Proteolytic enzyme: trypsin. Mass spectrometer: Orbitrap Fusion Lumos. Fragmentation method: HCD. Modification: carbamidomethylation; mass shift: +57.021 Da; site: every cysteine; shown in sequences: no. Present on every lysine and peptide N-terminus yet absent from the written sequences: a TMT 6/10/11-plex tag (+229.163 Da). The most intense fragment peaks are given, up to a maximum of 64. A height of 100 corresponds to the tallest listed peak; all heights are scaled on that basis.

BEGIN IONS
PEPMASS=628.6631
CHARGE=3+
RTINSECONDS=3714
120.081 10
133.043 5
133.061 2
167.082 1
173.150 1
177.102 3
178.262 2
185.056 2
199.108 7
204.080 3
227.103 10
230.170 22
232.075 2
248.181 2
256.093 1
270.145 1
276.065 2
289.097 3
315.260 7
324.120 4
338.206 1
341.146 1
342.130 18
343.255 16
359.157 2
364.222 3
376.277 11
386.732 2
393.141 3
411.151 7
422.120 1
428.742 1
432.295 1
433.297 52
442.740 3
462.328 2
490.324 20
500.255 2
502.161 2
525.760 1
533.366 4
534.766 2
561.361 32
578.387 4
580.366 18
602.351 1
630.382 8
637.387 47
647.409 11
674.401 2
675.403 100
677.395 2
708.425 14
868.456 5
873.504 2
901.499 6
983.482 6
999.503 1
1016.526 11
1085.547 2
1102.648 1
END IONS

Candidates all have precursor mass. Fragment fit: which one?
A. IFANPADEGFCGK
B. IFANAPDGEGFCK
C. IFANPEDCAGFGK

Answer: C
b and y ions with a match: 6 for A, 5 for B and 13 for C.

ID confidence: 99%
Assigned peaks: 376.277 -> y1 | 433.297 -> y2 | 580.366 -> y3 | 637.387 -> y4 | 708.425 -> y5 | 868.456 -> y6 | 983.482 -> y7 | 343.255 -> b1 | 490.324 -> b2 | 561.361 -> b3 | 675.403 -> b4 | 901.499 -> b6 | 1016.526 -> b7 | 999.503 -> b7-NH3 | 315.260 -> a1 | 462.328 -> a2 | 533.366 -> a3 | 647.409 -> a4 | 873.504 -> a6 | 199.108 -> internal PE-CO | 204.080 -> internal CA-CO | 227.103 -> internal PE | 232.075 -> internal CA | 276.065 -> internal DC | 289.097 -> internal CAG | 324.120 -> internal PED-H2O | 341.146 -> internal NPE | 342.130 -> internal PED | 502.161 -> internal PEDC | 120.081 -> F immonium | 133.043 -> C(cam) immonium | 230.170 -> cleaved tag